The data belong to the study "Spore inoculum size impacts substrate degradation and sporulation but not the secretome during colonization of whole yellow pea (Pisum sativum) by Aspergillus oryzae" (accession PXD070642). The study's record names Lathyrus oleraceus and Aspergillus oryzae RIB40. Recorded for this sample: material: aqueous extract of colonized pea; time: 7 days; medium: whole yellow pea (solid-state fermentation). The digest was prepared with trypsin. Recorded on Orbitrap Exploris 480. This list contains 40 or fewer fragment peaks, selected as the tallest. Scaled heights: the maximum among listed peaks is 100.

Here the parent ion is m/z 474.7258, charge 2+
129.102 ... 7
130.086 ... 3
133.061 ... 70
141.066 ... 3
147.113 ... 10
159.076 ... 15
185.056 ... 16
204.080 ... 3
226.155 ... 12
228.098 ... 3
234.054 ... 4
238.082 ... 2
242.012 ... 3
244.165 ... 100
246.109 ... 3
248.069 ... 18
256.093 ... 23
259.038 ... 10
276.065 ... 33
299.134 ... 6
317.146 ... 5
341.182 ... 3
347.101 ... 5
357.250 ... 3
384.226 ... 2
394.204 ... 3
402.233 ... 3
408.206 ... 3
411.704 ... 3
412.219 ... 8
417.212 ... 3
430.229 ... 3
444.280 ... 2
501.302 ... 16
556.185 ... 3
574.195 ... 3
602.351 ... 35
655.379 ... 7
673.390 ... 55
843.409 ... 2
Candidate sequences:
1. DC(cam)ATGSIPK (99%)
Mods: carbamidomethylation on C2
Formula: C38H65N11O15S
Calculated mass: 947.4382 Da
Mass error: -1.2 ppm
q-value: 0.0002
Organism: Aspergillus oryzae
Residues whose order the peaks leave open: none
Assignments: y1 (147.113) | y2 (244.165) | y3 (357.250) | y4 (444.280) | y5 (501.302) | y6 (602.351) | y7 (673.390) | y8^2 (417.212) | b2 (276.065) | b3 (347.101) | y1-18 (129.102) | y1-17 (130.086) | y2-18 (226.155) | y7-18 (655.379) | y8-18^2 (408.206) | b6-18 (574.195) | a2 (248.069) | int(TG-18) (141.066) | int(TG) (159.076) | int(TGS-18) (228.098) | int(TGS) (246.109) | int(ATGS) (317.146)